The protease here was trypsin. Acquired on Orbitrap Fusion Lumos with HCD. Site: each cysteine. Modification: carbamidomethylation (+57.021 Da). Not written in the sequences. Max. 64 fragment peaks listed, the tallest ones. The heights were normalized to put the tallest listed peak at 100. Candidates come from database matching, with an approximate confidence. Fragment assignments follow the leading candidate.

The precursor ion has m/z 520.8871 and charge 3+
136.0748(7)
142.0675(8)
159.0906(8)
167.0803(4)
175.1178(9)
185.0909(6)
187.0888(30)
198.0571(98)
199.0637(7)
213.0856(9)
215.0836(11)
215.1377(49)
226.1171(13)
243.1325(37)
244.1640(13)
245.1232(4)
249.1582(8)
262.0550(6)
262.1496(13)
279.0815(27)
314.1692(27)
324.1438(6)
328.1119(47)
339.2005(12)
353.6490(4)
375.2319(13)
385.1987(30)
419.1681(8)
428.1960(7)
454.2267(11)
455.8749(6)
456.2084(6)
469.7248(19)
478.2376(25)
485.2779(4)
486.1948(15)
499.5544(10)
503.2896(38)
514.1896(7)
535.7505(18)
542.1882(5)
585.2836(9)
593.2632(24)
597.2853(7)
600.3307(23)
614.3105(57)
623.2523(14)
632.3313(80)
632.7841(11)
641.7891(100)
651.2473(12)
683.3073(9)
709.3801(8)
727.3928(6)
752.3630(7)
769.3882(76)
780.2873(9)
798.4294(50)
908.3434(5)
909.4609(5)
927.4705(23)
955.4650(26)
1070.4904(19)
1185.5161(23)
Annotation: 641.7891 is y10++, 632.3313 is y5+, 769.3882 is y6+, 328.1119 is internal PDD, 503.2896 is y4+, 385.1987 is y6++, 279.0815 is b2+, 955.4650 is y7+, 478.2376 is y7++, 593.2632 is y9++, 1185.5161 is y9+, 469.7248 is y7-NH3++, 1070.4904 is y8+, 535.7505 is y8++, 262.1496 is y2+, 375.2319 is y3+, 651.2473 is internal PDDWH, 632.7841 is y10-H2O++, 215.0836 is b2-CH4SO+, 499.5544 is prec-CH4SO+++, 175.1178 is y1+, 213.0856 is internal PD, 780.2873 is internal PDDWHE, 159.0906 is imm. W, 428.1960 is y10+++, 514.1896 is internal PDDW, 752.3630 is y6-NH3+, 324.1438 is internal WH, 185.0909 is internal PD-CO, 542.1882 is b5-CH4SO+, 485.2779 is y4-H2O+, 245.1232 is y2-NH3+
Likeliest peptide: MM(ox)PDDWHEQLSR
Match probability: 75%
Also possible: M(ox)MPDDWHEQLSR (25%)
The doubt is over which residue is modified.
Precursor neutral mass: 1559.639 Da